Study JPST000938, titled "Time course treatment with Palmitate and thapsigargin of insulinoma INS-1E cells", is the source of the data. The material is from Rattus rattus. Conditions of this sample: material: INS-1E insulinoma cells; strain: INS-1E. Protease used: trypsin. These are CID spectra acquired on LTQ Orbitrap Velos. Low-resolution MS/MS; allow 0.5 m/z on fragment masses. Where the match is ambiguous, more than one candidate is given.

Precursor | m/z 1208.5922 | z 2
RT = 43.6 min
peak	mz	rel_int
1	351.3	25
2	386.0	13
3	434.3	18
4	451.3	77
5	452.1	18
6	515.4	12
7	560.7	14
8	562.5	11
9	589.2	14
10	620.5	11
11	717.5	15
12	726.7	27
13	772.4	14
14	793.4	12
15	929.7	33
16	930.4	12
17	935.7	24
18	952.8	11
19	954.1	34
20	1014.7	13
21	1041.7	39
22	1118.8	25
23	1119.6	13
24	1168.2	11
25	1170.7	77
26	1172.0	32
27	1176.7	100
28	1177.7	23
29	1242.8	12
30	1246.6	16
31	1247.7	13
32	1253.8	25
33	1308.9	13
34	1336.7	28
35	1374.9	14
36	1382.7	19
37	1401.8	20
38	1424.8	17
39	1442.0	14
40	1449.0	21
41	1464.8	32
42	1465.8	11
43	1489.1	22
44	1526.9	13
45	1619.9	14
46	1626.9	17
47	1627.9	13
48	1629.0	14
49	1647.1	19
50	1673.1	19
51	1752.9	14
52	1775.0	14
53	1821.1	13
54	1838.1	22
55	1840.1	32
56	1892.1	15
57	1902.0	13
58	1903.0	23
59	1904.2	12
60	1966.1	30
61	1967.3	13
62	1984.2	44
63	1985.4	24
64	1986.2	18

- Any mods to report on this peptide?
  Yes, the following: acetylation on the N-terminus, oxidation on M11, oxidation on M12 and an iTRAQ 8-plex tag on K17.

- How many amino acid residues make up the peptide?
  17 amino acid residues.

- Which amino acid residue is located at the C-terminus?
  Lysine [K].

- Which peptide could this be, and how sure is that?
  #1 (+42.01)-TNQESAVRLEM(+15.99)M(+15.99)PEFQK(+304.21), 0.99

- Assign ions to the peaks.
  451.3	y1
1170.7	b10
1041.7	b9
1464.8	b12
1966.1	b16
726.7	y3
935.7	y5-NH3
1838.1	b15
1489.1	y9
452.1	y1+i
1626.9	y10-H2O
1246.6	y7
772.4	b7
1967.3	b16+i
1247.7	y7+i
1821.1	b15-NH3
1627.9	y10-H2O+i
1902.0	y13
515.4	b4
1465.8	b12+i
952.8	y5
562.5	y2-NH3

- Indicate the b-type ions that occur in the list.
  b4, b7, b9, b10, b12, b15 and b16.

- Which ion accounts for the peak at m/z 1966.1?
  The peak at m/z 1966.1 is the ion b16, which here means the first 16 residues (TNQESAVRLEMMPEFQ), charge 1+.

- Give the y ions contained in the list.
  y1, y3, y5, y7, y9 and y13.